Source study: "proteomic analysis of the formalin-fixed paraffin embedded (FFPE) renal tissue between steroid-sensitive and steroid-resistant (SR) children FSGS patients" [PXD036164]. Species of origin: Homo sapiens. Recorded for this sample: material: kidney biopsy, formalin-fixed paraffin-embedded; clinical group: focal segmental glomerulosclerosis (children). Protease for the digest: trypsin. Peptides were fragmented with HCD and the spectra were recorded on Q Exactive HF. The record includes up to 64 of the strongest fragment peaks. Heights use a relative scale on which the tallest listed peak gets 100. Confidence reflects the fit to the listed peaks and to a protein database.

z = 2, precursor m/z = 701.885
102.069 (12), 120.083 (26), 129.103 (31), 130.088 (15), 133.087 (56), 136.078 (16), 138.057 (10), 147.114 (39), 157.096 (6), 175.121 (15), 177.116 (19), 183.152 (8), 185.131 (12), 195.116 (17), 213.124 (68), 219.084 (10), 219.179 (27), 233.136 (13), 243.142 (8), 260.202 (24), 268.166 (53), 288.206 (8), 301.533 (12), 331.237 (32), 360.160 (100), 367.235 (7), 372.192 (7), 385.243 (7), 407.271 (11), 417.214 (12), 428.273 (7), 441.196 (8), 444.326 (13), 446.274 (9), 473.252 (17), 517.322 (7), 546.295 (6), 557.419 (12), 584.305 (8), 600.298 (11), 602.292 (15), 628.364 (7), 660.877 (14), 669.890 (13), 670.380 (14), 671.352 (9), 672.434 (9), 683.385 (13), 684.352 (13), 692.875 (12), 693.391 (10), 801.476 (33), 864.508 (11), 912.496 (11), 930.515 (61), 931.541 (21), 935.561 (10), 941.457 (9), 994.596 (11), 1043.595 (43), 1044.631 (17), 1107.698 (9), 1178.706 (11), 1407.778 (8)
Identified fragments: 147.114 y1 +K; 260.202 y2 +L; 331.237 y3 +A; 444.326 y4 +L; 672.434 y6 +DL; 801.476 y7 +E; 930.515 y8 +E; 1043.595 y9 +L; 213.124 b2 +[Formyl]-LA; 360.160 b3 +M[Oxidation]; 473.252 b4 +L; 602.292 b5 +E; 129.103 y1-H2O; 130.088 y1-NH3; 912.496 y8-H2O; 195.116 b2-H2O; 185.131 a2; 692.875 parent-H2O²⁺
Suggested sequence: [Formyl]-LAM[Oxidation]LEEDLLALK (good, 90%)
Mods: formylation on the N-terminus and oxidation on M3
Chemical formula: C62H107N13O21S
Bonds covered: 9 of 11
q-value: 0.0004
Organism: Homo sapiens
Observed mass: 1401.755 Da
Stretches of unproven order: L1-A2, D7-L8